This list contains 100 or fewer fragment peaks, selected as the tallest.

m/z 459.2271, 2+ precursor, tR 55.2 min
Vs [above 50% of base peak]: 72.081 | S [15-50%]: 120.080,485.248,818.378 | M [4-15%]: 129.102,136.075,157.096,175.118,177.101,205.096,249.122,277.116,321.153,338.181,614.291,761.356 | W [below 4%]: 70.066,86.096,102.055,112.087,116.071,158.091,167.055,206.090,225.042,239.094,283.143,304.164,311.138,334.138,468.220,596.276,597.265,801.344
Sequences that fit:
#1 VGFEFYR	99%
Chemical formula: C45H60N10O11
Calculated monoisotopic mass: 916.4443 Da
Precursor error: -5.1 ppm
Share of listed intensity explained: 96%
Bond coverage: 6 of 6
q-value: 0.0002
Precursor neutral mass: 916.440 Da
Stretches of unproven order: none
Fragment ions:
175.12,y1
338.18,y2
485.25,y3
614.29,y4
761.36,y5
818.38,y6
157.10,b2
304.16,b3
158.09,y1-17
321.15,y2-17
468.22,y3-17
596.28,y4-18
597.27,y4-17
129.10,a2
177.10,GF-28 internal
205.10,GF internal
249.12,FE-28 internal
277.12,FE internal
283.14,FY-28 internal
311.14,FY internal
334.14,GFE internal
72.08,imm. V
102.06,imm. E
112.09,imm. R-17
120.08,imm. F
136.08,imm. Y

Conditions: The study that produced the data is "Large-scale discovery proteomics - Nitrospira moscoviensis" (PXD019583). The sample material stems from Nitrospira moscoviensis. Experimental condition: run type: fraction series; strain: M-1; genome: NZ_CP011801.1; material: cells; medium: NOB mineral salts medium with nitrite; setting: membrane bioreactor, steady state; extract: soluble protein fraction, high pH reversed-phase fractionated; fraction: high pH fraction 5. The sample was digested using trypsin. Tandem mass spectra were obtained on Q Exactive.